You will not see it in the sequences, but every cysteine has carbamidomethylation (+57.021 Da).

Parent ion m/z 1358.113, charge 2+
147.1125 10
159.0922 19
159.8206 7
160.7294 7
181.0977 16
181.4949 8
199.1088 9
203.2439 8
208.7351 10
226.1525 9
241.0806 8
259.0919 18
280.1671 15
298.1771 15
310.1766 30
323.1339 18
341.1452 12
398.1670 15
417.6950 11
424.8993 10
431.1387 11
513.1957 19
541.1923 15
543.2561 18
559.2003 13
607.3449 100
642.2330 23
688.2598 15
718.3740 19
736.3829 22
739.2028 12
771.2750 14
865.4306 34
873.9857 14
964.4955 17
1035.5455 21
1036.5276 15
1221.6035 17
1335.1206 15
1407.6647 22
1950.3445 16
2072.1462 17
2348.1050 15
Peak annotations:
- 147.1125: y1 +K
- 310.1766: y2 +Y
- 607.3449: y5 +PTV
- 736.3829: y6 +E
- 865.4306: y7 +E
- 964.4955: y8 +V
- 1035.5455: y9 +A
- 1221.6035: y10 +W
- 1407.6647: y12 +GE
- 718.3740: y6-H2O
- 341.1452: b3-H2O
- 398.1670: b4-H2O
- 513.1957: b5-H2O
- 642.2330: b6-H2O
- 771.2750: b7-H2O
- 181.0977: internal-PT-H2O
- 199.1088: internal-PT
- 241.0806: internal-EE-H2O
- 259.0919: internal-EE
- 280.1671: internal-PTV-H2O
- 298.1771: internal-PTV
- 431.1387: internal-GDEE
- 159.0922: immonium W
Interpretation: ETQGDEEWAYVGEWAVEEPTVYK, strong, 90%
Elemental formula: C123H171N27O43
Monoisotopic mass: 2714.2024 Da
Matched intensity: 66%
Backbone bonds with an ion: 9 of 22
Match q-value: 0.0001
From protein: Calnexin (MMYC01_207645, A0A175VV02)
Residues: 76-98
Protein's organism: Madurella mycetomatis
Measured neutral mass: 2714.211 Da
Order taken from the database: E1-V11, G12-E13, P19-V21

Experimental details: Organism of origin: Madurella mycetomatis. Mycelia grown 7 days in iron-deplete medium, ground in liquid nitrogen, SDS lysis, FASP tryptic digest; 250 ng peptides on Dionex RSLCnano with Q Exactive, 2 h 13 min gradient, Top15 DDA; Proteome Discoverer search. Experimental condition: strain: MM55; material: mycelia; treatment: iron limitation; time: 7 days; medium: iron-deplete yeast nitrogen base with glucose and glutamine, pH 6.5; extract: SDS lysate, FASP tryptic digest. The sample was digested using trypsin. Spectra from Q Exactive, fragmentation method HCD.